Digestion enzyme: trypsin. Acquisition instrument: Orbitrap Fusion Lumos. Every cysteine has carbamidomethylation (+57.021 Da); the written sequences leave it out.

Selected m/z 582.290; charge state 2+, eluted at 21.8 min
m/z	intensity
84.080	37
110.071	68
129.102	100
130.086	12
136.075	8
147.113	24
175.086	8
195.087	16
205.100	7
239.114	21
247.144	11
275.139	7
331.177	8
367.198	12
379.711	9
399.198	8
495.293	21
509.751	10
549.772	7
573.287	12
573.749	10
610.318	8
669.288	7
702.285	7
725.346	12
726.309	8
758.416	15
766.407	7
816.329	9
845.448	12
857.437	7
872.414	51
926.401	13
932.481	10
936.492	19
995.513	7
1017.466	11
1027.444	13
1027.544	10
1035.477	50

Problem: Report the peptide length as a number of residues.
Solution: 9 amino acid residues.

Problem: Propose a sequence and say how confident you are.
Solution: KYFDDKGYK
Estimated confidence: 0.99

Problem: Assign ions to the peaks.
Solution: {"147.113": "y1", "367.198": "y3", "495.293": "y4", "610.318": "y5", "725.346": "y6", "872.414": "y7", "1035.477": "y8", "669.288": "b5", "399.198": "b6++", "1017.466": "b8", "129.102": "y1-H2O", "130.086": "y1-NH3", "275.139": "b2-NH3", "573.287": "parent-H2O++", "84.080": "immonium K-NH3", "136.075": "immonium Y"}